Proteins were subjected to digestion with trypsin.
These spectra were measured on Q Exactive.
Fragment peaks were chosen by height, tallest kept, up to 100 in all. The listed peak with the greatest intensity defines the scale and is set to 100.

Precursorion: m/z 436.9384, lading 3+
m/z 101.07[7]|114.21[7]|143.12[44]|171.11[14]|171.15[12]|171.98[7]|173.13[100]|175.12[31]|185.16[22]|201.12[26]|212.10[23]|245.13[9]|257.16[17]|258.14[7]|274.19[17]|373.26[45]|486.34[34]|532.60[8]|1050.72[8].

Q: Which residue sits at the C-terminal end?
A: Arginine, symbol R.

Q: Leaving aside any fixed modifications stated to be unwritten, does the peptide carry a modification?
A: No reportable modification.

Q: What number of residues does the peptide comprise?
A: Peptide length = 12 residues.

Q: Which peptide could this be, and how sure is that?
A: SLGIQPNIIVVR
Estimated probability: 99%

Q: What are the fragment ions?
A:
173.13,a2
373.26,y3
143.12,int(LG-CO)
486.34,y4
175.12,y1
201.12,b2
212.10,int(PN)
274.19,y2
257.16,y2-NH3
171.11,int(LG)
258.14,b3
101.07,immonium Q

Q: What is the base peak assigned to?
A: Ion: a2. m/z: 173.13. Corresponds to the first 2 residues (SL), charge 1+, minus CO.

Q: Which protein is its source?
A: CTP synthase (pyrG, P13242), residues 201 to 212.